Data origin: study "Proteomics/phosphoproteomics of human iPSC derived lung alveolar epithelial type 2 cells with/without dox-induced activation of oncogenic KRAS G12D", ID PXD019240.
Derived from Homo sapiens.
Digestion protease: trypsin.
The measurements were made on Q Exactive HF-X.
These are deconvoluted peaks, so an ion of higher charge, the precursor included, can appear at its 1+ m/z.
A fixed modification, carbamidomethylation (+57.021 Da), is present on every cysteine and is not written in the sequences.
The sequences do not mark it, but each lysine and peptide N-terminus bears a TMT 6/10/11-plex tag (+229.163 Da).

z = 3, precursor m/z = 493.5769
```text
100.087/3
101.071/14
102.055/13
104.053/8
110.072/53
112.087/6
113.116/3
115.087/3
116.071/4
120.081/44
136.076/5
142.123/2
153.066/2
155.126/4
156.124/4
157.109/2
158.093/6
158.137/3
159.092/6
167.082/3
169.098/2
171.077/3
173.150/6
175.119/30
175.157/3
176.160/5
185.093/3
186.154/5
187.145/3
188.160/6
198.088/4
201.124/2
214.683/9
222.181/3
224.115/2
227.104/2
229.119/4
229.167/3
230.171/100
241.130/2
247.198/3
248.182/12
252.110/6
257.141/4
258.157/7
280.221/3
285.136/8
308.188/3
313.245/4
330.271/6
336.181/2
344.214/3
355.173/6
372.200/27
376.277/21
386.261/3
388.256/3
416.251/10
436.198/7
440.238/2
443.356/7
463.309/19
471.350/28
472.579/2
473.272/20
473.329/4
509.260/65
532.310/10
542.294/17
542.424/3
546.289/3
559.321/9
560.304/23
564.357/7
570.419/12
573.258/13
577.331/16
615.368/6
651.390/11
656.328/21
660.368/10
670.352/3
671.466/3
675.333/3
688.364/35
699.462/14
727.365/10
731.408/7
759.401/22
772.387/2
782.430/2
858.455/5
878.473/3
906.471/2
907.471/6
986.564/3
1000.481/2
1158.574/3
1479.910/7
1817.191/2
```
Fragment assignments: imm. Q 101.071, imm. M 104.053, imm. H 110.072, imm. R-NH3 112.087, imm. F 120.081, y2-NH3++ 153.066, y1-H2O+ 157.109, y1-NH3+ 158.093, imm. W 159.092, y1+ 175.119, cleaved tag 230.171, y2-CH4SO+ 258.157, y3-CH4SO+ 372.200, a1+ 388.256, b1+ 416.251, y3+ 436.198, b2+ 473.272, y4-CH4SO+ 509.260, a3+ 532.310, b3-H2O+ 542.294, b3+ 560.304, y4+ 573.258, y5-CH4SO+ 656.328, a4+ 660.368, b4-H2O+ 670.352, b4+ 688.364, y6-CH4SO+ 727.365, a5+ 731.408, b5+ 759.401, a6+ 878.473, b6+ 906.471
Top candidate: WGSQAFHNM(ox)R, 0.99
Mods: oxidation on M9
Intensity explained: 61%
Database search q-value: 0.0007
From protein: Cytoplasmic aconitate hydratase (ACO1, P21399)
Protein positions: 159-168
Species: Homo sapiens